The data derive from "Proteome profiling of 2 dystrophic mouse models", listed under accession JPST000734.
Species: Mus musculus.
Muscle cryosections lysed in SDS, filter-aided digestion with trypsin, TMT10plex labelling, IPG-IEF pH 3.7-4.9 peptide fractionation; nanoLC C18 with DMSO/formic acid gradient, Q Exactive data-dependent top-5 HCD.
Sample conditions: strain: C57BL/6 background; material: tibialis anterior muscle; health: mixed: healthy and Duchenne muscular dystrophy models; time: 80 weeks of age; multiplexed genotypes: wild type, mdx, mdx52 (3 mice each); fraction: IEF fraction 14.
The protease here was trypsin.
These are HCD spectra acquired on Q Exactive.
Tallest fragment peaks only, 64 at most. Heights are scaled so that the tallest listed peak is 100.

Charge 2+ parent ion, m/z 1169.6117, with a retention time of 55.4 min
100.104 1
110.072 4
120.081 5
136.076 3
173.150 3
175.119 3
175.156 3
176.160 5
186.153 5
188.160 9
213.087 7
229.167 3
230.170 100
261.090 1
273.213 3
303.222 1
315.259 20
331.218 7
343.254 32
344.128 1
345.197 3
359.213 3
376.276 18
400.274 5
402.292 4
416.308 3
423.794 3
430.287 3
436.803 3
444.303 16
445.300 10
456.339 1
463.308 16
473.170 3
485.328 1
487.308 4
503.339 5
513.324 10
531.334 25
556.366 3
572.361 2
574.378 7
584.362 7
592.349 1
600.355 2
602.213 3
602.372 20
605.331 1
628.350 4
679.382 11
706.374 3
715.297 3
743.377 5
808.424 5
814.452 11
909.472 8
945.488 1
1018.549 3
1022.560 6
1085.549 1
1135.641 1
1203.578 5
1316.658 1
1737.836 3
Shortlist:
1. [TMT6plex]-ITSAPDMEEILTESESK[TMT6plex] - 0.99
Modified residues: a TMT 6/10/11-plex tag on the N-terminus and a TMT 6/10/11-plex tag on K17
Chemical formula: C94[13C]8H170N20[15N]2O37S
Theoretical neutral mass: 2337.2027 Da
Matched intensity: 76%
Cleavages seen: 14 of 16
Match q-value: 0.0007
From protein: Translin-associated protein X (Tsnax, Q9QZE7)
Position in protein: 77-93
Species: Mus musculus
Stretches of unproven order: P5-D6
Fragment annotation: 213.087 = internal PD; 230.170 = cleaved tag; 261.090 = internal ME; 315.259 = a1+; 343.254 = b1+; 344.128 = internal PDM; 376.276 = y1+; 416.308 = a2+; 444.303 = b2+; 445.300 = y2-H2O+; 463.308 = y2+; 473.170 = internal PDME; 503.339 = a3+; 513.324 = b3-H2O+; 531.334 = b3+; 574.378 = a4+; 584.362 = b4-H2O+; 592.349 = y3+; 602.213 = internal PDMEE; 602.372 = b4+; 679.382 = y4+; 715.297 = internal PDMEEI; 808.424 = y5+; 814.452 = b6+; 909.472 = y6+; 945.488 = b7+; 1022.560 = y7+; 1135.641 = y8+; 1203.578 = b9+; 1316.658 = b10+